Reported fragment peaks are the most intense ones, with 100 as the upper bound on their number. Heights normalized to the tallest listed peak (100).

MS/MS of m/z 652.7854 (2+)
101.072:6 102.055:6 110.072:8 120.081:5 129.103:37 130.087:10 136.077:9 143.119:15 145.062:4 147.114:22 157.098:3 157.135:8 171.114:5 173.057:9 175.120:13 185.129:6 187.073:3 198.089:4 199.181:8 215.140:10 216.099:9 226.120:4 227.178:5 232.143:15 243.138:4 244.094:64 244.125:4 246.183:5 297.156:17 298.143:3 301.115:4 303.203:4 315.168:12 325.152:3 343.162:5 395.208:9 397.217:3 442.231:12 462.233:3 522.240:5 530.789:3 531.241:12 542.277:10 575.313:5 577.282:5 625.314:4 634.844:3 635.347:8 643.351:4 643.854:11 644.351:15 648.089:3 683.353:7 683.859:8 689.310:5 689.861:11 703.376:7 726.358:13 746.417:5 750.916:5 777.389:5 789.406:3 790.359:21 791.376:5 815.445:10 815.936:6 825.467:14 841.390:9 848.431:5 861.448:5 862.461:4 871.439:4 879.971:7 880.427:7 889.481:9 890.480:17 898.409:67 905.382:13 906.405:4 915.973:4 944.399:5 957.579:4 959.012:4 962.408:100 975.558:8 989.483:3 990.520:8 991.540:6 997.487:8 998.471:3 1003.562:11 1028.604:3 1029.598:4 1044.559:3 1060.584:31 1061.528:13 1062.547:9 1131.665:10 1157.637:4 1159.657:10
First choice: GDAVGDTM[Oxidation]FYGR
Certainty: 0.99
Alternatives: none close
Modified residues: oxidation on M8; Elemental formula: C55H81N15O20S; Calculated mass: 1303.5503 Da; Precursor mass error: +4.6 ppm; Matched intensity: 43%; Backbone bonds with an ion: 10 of 11; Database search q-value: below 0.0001; From protein: Homoserine dehydrogenase (SAMN02745219_03400, A0A1M6MCQ2); Location: 289-300
Peak labels: 962.408 [y8+], 898.409 [y8-CH4SO+], 244.094 [b3+], 790.359 [y6+], 232.143 [y2+], 175.120 [y1+], 726.358 [y6-CH4SO+], 905.382 [y7+], 531.241 [y9++], 315.168 [a4+], 542.277 [y4+], 216.099 [a3+], 136.077 [immonium Y], 395.208 [y3+], 841.390 [y7-CH4SO+], 173.057 [b2+], 689.310 [y5+], 944.399 [y8-H2O+], 343.162 [b4+], 120.081 [immonium F], 522.240 [y9-H2O++], 625.314 [y5-CH4SO+], 145.062 [a2+], 325.152 [b4-H2O+]

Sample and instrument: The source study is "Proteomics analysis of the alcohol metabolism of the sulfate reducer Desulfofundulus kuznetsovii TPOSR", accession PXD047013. This one is from Desulfofundulus sp. TPOSR. Cell pellets sonicated in Tris-HCl, reduced (DTT), denatured (urea), alkylated (acrylamide), protein aggregation capture on magnetic beads, trypsin digestion, C8 cleanup; nanoLC C18 50 min gradient, Orbitrap Exploris 480 MS/MS, label-free quantification. Recorded for this sample: strain: TPOSR (DSM 110707); genome: GCF_011393055.1; material: cells; treatment: lactate (20 mM) as electron donor; time: mid-exponential phase. Protease used: trypsin. Which instrument and fragmentation? Orbitrap Exploris 480 and HCD.